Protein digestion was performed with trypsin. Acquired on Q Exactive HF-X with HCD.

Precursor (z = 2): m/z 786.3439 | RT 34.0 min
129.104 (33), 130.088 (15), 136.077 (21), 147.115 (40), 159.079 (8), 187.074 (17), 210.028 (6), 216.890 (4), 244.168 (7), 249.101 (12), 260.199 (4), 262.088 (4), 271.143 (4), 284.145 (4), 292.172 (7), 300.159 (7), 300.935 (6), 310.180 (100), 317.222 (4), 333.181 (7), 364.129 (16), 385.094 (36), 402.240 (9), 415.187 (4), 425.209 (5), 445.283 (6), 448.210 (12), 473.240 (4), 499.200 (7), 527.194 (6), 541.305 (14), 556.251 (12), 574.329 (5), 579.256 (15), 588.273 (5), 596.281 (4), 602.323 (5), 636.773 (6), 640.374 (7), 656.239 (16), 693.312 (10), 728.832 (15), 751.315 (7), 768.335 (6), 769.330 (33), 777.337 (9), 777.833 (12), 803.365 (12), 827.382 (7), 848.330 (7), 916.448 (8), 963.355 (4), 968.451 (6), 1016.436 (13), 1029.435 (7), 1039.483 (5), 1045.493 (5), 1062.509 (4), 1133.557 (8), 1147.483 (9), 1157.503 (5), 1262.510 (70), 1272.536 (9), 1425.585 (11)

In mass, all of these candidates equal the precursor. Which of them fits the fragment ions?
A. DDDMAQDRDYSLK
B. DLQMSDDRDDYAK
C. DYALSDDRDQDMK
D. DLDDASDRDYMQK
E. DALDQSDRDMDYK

Which one? E, DALDQSDRDMDYK.

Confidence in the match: 0.99
Peak assignments: 129.104 [y1-H2O]; 130.088 [y1-NH3]; 136.077 [imm. Y]; 147.115 [y1]; 159.079 [a2]; 187.074 [b2]; 292.172 [y2-H2O]; 300.159 [b3]; 310.180 [y2]; 415.187 [b4]; 425.209 [y3]; 556.251 [y4]; 579.256 [y9++]; 636.773 [y10++]; 693.312 [y11++]; 728.832 [y12++]; 777.337 [p-H2O++]; 777.833 [p-NH3++]; 827.382 [y6]; 1016.436 [b9]; 1029.435 [y8]; 1147.483 [b10]; 1157.503 [y9]; 1262.510 [b11]; 1272.536 [y10]; 1425.585 [b12]